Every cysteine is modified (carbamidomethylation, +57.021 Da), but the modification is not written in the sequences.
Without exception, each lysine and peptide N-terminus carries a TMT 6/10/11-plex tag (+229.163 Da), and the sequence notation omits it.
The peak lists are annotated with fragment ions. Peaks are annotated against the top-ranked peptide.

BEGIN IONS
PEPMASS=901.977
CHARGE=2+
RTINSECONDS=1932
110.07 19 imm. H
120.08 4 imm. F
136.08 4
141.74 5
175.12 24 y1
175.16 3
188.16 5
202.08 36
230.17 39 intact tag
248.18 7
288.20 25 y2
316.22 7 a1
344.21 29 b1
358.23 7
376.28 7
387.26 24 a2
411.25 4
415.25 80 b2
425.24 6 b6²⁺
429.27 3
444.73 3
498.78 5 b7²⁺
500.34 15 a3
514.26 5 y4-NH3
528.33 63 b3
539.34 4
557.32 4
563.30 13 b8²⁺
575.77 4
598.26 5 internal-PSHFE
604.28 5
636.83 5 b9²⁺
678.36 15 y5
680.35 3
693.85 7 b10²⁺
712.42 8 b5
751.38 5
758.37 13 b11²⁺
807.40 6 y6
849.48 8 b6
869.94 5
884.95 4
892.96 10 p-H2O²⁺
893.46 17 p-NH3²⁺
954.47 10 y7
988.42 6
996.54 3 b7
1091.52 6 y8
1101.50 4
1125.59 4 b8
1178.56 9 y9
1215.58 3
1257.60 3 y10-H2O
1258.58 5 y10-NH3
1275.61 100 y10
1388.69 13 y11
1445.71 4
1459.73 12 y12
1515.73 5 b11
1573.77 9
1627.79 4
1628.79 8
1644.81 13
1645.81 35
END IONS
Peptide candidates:
  NALPSHFEFNEIR: almost certain, 99%
Modifications: only the fixed ones; Chemical formula: C79[13C]4H124N21[15N]O23; Calculated monoisotopic mass: 1801.9314 Da; Share of listed intensity explained: 75%; Bonds covered: 12 of 12; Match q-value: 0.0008; Protein: AAA family ATPase (AOB46_07335, A0A0N0IX90); Position in protein: 682-694; Residues the ladder does not order: none

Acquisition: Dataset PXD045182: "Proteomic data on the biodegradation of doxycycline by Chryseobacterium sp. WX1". The sample was taken from Chryseobacterium sp. P567. Cleaved with trypsin. Instrument used: Orbitrap Exploris 480. Fragmentation used: HCD.